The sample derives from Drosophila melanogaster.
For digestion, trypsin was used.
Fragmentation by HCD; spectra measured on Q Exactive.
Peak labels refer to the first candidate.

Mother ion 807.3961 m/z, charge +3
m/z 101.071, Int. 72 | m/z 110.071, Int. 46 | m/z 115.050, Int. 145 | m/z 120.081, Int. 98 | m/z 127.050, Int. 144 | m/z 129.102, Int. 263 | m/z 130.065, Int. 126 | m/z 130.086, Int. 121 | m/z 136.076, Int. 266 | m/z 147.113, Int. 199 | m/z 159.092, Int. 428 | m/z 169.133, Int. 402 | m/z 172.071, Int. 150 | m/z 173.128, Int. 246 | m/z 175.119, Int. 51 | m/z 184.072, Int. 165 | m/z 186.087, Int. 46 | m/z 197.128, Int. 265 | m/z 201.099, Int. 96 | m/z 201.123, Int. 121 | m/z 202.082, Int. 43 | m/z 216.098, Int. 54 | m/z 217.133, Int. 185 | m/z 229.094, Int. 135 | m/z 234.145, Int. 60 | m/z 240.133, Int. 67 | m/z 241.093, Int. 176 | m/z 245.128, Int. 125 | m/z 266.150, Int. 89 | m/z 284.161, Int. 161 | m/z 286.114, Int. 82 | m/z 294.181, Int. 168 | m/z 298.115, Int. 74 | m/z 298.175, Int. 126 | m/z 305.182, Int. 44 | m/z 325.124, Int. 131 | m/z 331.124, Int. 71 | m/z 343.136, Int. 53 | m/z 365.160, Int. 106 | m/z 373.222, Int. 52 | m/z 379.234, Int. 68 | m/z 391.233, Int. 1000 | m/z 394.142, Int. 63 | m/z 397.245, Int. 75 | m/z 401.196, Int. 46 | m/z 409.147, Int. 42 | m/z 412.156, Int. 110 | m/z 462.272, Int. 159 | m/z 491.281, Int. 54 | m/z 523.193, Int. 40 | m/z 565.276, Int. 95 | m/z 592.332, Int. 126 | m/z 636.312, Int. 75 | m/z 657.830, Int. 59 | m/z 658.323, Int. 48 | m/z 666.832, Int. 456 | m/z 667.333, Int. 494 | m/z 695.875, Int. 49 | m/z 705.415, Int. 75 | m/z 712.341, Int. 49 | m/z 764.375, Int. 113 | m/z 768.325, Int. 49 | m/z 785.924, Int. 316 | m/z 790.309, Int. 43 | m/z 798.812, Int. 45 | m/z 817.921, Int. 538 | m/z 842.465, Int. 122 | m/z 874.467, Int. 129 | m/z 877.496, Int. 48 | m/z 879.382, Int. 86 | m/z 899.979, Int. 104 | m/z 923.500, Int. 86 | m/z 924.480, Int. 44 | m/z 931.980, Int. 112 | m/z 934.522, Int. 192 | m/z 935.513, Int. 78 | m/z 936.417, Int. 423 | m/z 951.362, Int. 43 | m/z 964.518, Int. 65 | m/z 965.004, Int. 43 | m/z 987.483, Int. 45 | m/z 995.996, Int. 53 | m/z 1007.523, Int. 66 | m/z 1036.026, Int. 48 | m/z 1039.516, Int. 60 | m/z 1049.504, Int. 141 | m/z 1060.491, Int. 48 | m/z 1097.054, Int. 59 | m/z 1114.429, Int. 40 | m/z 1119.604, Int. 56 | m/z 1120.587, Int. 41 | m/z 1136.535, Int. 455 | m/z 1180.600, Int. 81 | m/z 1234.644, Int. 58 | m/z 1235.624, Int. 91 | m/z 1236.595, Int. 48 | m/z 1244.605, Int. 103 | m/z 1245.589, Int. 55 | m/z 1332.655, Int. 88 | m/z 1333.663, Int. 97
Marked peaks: Imm-Q at 101.07; b2 at 115.05; Imm-F at 120.08; y1-H2O at 129.10; y1-NH3 at 130.09; y1 at 147.11; b3 at 172.07; int. GGS-H2O at 184.07; a4 at 201.10; int. GGS at 202.08; b4 at 229.09; b5 at 286.11; y2 at 294.18; b6-H2O at 325.12; int. SQD at 331.12; b6 at 343.14; y3-H2O at 373.22; y3 at 391.23; int. PM(ox)R at 401.20; b7-H2O at 412.16; y4 at 462.27; y12 2+ at 695.88; int. PM(ox)RPVD at 712.34; b10-H2O at 768.33; y14-CH4SO 2+ at 785.92; y14 2+ at 817.92; y15-CH4SO 2+ at 842.47; y15 2+ at 874.47; y16-CH4SO 2+ at 899.98; y8 at 923.50; y16 2+ at 931.98; y17-NH3 2+ at 987.48; y17 2+ at 996.00; y18-CH4SO 2+ at 1007.52; y18 2+ at 1039.52; y11 at 1234.64
Best match: GGGGGGSQDLPM(ox)RPVDFSNLAPFK
Chance of being right: 99%
Mods: oxidation on M12; Formula: C105H162N30O34S; Theoretical neutral mass: 2419.1590 Da; Bond coverage: 16 of 23; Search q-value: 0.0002; Protein match: ATP-dependent RNA helicase p62 (Rm62, P19109); Residues whose order the peaks leave open: P11-M12, P14-D16, F17-L20